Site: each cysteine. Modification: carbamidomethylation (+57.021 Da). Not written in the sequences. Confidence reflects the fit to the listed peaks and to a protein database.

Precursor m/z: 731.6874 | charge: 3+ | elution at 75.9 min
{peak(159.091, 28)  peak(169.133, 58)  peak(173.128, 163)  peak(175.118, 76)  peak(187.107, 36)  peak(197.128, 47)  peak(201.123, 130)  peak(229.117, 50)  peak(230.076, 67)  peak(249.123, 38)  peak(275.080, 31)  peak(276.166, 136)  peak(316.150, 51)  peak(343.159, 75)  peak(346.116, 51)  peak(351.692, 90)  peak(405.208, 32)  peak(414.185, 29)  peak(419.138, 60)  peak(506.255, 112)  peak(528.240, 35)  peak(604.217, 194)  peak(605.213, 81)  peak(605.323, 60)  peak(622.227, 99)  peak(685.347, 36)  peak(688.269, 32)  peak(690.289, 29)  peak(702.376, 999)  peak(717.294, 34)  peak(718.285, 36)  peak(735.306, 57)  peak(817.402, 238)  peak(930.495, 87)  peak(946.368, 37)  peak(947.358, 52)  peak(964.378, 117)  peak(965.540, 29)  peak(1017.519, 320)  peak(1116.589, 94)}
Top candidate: EFCNALNDLVSLDPVTETR
Est. probability: 99%
Mods: only the fixed ones
Elemental formula: C93H149N25O34S
Monoisotopic mass: 2192.0419 Da
Error: -0.7 ppm
Bond coverage: 12 of 18
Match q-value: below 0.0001
From protein: Ferredoxin--nitrite reductase, chloroplastic (PTTT1_LOCUS13892, A0A8J9SIH4)
Position in protein: 112-130
Species: Phaeodactylum tricornutum
Stretches of unproven order: E1-A5, N7-D8, S11-L12
Identified fragments:
{peak(159.091, 28) [?]  peak(169.133, 58) [int. PV-CO]  peak(173.128, 163) [int. SL-CO]  peak(175.118, 76) [y1]  peak(187.107, 36) [int. VS]  peak(197.128, 47) [int. PV]  peak(201.123, 130) [int. SL]  peak(229.117, 50) [int. DL]  peak(230.076, 67) [int. ND]  peak(249.123, 38) [a2]  peak(275.080, 31) [int. CN]  peak(276.166, 136) [y2]  peak(316.150, 51) [int. SLD]  peak(343.159, 75) [int. LND]  peak(346.116, 51) [int. CNA]  peak(351.692, 90) [y6++]  peak(405.208, 32) [y3]  peak(414.185, 29) [?]  peak(419.138, 60) [b3-H2O]  peak(506.255, 112) [y4]  peak(528.240, 35) [?]  peak(604.217, 194) [b5-H2O]  peak(605.213, 81) [?]  peak(605.323, 60) [y5]  peak(622.227, 99) [b5]  peak(685.347, 36) [y6-NH3]  peak(688.269, 32) [?]  peak(690.289, 29) [?]  peak(702.376, 999) [y6]  peak(717.294, 34) [b6-H2O]  peak(718.285, 36) [b6-NH3]  peak(735.306, 57) [b6]  peak(817.402, 238) [y7]  peak(930.495, 87) [?]  peak(946.368, 37) [b8-H2O]  peak(947.358, 52) [b8-NH3]  peak(964.378, 117) [b8]  peak(965.540, 29) [?]  peak(1017.519, 320) [y9]  peak(1116.589, 94) [y10]}

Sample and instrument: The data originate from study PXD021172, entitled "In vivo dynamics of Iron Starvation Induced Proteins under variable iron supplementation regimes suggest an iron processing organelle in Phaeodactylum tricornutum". Taxonomy: Phaeodactylum tricornutum. The sample: material: cells. The peptides result from digestion with trypsin. Measurements were performed with Q Exactive Plus as the instrument.